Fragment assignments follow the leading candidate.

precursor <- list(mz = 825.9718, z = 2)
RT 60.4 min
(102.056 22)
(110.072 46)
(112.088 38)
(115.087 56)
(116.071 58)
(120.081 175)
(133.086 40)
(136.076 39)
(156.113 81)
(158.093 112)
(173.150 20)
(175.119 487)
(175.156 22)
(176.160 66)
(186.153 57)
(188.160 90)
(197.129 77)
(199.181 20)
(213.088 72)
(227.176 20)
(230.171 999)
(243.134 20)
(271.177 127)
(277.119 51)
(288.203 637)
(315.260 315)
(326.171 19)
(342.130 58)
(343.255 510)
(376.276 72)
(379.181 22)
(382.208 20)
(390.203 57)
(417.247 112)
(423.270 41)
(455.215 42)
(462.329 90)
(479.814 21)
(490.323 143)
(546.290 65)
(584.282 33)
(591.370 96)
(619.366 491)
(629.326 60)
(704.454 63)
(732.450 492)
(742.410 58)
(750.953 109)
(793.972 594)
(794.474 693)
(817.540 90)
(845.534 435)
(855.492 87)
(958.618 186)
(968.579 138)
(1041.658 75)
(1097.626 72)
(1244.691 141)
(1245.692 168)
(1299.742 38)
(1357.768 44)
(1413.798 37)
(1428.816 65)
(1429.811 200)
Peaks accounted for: 102.056 imm E | 112.088 imm R-NH3 | 120.081 imm F | 158.093 y(1)-NH3 | 175.119 y(1) | 199.181 internal-LI-CO | 227.176 internal-LI | 230.171 cleaved tag | 243.134 internal-EL | 271.177 y(2)-NH3 | 277.119 internal-FE | 288.203 y(2) | 315.260 a(1) | 343.255 b(1) | 390.203 internal-FEL | 417.247 y(3) | 462.329 a(2) | 490.323 b(2) | 546.290 y(4) | 591.370 a(3) | 619.366 b(3) | 629.326 y(5)-CH4SO | 704.454 a(4) | 732.450 b(4) | 742.410 y(6)-CH4SO | 793.972 parent-CH4SO^2 | 794.474 parent-CH4SO^2 isotope | 817.540 a(5) | 845.534 b(5) | 855.492 y(7)-CH4SO | 958.618 b(6) | 968.579 y(8)-CH4SO | 1041.658 b(7)-CH4SO | 1097.626 y(9)-CH4SO | 1244.691 y(10)-CH4SO | 1245.692 y(10)-CH4SO isotope | 1299.742 b(9)-CH4SO
Top candidate: [TMT6plex]-LFELILM[Oxidation]EEIR - 0.99
Mods: a TMT 6/10/11-plex tag on the N-terminus and oxidation on M7 | Formula: C73[13C]4H128N15[15N]O21S | Calculated monoisotopic mass: 1649.9265 Da | Precursor mass error: +1.5 ppm | Share of listed intensity explained: 84% | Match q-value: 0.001 | Measured neutral mass: 1649.929 Da

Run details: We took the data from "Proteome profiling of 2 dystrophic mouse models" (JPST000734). Material from Mus musculus was analysed. The sample: strain: C57BL/6 background; material: tibialis anterior muscle; health: mixed: healthy and Duchenne muscular dystrophy models; multiplexed genotypes: wild type, mdx, mdx52 (3 mice each); fraction: IEF fraction 32. Protein cleavage by trypsin. MS/MS on Q Exactive, fragmentation by HCD.